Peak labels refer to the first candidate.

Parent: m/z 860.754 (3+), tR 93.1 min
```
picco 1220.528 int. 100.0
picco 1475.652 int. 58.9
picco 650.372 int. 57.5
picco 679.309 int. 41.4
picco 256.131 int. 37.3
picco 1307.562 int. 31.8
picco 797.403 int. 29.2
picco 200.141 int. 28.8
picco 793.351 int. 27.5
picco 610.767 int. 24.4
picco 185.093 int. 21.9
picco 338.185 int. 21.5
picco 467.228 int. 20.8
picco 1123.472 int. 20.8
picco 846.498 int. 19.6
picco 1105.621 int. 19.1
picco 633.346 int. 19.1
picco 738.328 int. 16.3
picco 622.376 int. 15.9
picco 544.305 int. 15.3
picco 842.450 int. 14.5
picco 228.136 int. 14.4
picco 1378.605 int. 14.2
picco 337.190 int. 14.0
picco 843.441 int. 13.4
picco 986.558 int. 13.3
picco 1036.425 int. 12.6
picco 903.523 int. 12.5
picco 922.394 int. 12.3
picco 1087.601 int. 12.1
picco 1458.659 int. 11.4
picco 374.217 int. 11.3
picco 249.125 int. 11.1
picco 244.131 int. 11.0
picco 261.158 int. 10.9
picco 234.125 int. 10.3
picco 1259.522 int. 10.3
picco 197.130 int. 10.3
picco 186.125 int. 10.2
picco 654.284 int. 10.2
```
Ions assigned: 1220.528 y10, 1475.652 y13, 650.372 b5, 679.309 y5, 256.131 PAS internal, 1307.562 y11, 793.351 y6, 610.767 y10(2+), 185.093 SP internal, 338.185 y2, 467.228 y3, 1123.472 y9, 846.498 b7, 1105.621 b10, 633.346 b5-17, 738.328 y13(2+), 622.376 a5, 544.305 b10-18(2+), 1378.605 y12, 986.558 b9-18, 903.523 b8, 922.394 y7, 1087.601 b10-18, 374.217 b6(2+), 197.130 PV internal, 186.125 b1, 654.284 y11(2+)
Sequence: [+57.0215]-KFFGLPVGTTPASPSNENPDEYR, tentative; or K[+57.0215]FFGLPVGTTPASPSNENPDEYR, doubtful
Protein's organism: Bombyx mori; Observed mass: 2579.240 Da

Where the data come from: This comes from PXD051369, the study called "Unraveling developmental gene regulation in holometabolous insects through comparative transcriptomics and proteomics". Organism of origin: Bombyx mori. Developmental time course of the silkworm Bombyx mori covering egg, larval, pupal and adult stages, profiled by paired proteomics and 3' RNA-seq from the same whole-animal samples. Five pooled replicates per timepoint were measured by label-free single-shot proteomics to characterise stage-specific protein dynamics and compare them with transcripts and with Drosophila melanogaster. Conditions of this sample: material: whole animal; time: egg, freshly laid (white); stage: egg. Digestion of the proteins employed trypsin. The mass spectrometer used was Orbitrap Exploris 480, with HCD as the fragmentation method.